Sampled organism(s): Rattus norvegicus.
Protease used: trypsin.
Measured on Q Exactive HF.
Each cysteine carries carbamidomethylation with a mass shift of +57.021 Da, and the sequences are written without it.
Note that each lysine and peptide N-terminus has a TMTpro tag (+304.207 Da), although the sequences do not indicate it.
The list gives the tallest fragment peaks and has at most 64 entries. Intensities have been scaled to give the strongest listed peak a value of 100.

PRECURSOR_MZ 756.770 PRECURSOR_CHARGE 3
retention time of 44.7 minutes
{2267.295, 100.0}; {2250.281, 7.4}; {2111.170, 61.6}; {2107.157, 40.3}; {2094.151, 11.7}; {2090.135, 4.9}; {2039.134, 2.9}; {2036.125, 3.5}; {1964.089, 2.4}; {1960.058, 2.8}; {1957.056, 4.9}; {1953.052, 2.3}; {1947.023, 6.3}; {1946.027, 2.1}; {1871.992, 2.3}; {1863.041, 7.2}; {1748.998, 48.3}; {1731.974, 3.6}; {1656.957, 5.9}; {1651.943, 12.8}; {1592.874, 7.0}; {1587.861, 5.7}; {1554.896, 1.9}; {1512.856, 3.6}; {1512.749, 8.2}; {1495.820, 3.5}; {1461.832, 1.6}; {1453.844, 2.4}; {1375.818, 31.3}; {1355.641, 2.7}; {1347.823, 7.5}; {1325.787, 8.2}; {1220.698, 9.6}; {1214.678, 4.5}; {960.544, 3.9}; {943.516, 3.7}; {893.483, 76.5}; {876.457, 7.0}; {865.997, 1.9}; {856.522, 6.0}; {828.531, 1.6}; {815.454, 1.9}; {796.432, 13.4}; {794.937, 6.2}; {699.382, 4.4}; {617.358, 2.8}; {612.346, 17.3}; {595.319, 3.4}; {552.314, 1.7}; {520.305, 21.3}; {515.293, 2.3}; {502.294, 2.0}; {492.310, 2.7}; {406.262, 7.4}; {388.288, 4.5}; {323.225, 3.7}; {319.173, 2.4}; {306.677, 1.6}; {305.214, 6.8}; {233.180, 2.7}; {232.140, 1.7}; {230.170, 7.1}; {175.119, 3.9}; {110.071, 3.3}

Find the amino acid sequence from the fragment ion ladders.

For the precursor at m/z 756.770 in charge state 3+, the neutral mass is 2267.288 Da.

From the C-terminus, the y series, with water plus one proton (19.018) as its origin:
y1 175.119: +156.101 = R
y2 232.140: +57.021 = G
y3 319.173: +87.033 = S
y5 515.293: +196.120 = a mass that would fit P + V
y6 612.346: +97.053 = P
y7 699.382: +87.036 = S
y8 796.432: +97.050 = P
y9 893.483: +97.051 = P
y10 1325.787: +432.304 = K(+304.21)
y11 1453.844: +128.057 = Q
y12 1554.896: +101.052 = T
y13 1651.943: +97.047 = P
y14 1748.998: +97.055 = P
y15 1863.041: +114.043 = N
From the last y ion to the whole peptide (MH+): 405.25 = T with the terminal +304.21

Series: b; read from: N-terminus; start: a proton (1.007):
b1 406.262: +405.255 = T with the terminal +304.21
b2 520.305: +114.043 = N
b3 617.358: +97.053 = P
b5 815.454: +198.096 = a mass that would fit P + T
b6 943.516: +128.062 = Q
b7 1375.818: +432.302 = K(+304.21)
b? 1656.957: +281.139 = a stretch of undetermined residues

Combined: TNPPTQKPPSP[196.120 Da]SGR. These steps give only the mass of each gap.

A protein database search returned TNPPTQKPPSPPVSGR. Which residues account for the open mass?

196.120 = PV (calculated 196.121)
The peptide's calculated mass is 2267.288 Da.

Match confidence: 0.99
Fragment ions: y(1) at 175.12, y(2) at 232.14, y(3) at 319.17, y(5) at 515.29, y(6) at 612.35, y(6)++ at 306.68, y(7) at 699.38, y(8) at 796.43, y(9) at 893.48, y(10) at 1325.79, y(11) at 1453.84, y(12) at 1554.90, y(13) at 1651.94, y(14) at 1749.00, y(15) at 1863.04, b(1) at 406.26, b(2) at 520.31, b(3) at 617.36, b(5) at 815.45, b(6) at 943.52, b(7) at 1375.82, b(10) at 1656.96, y(6)-NH3 at 595.32, y(9)-NH3 at 876.46, y(14)-NH3 at 1731.97, y(14)-H2O++ at 866.00, b(2)-H2O at 502.29, a(2) at 492.31, a(7) at 1347.82, internal PPTQK at 856.52, whole tag at 305.21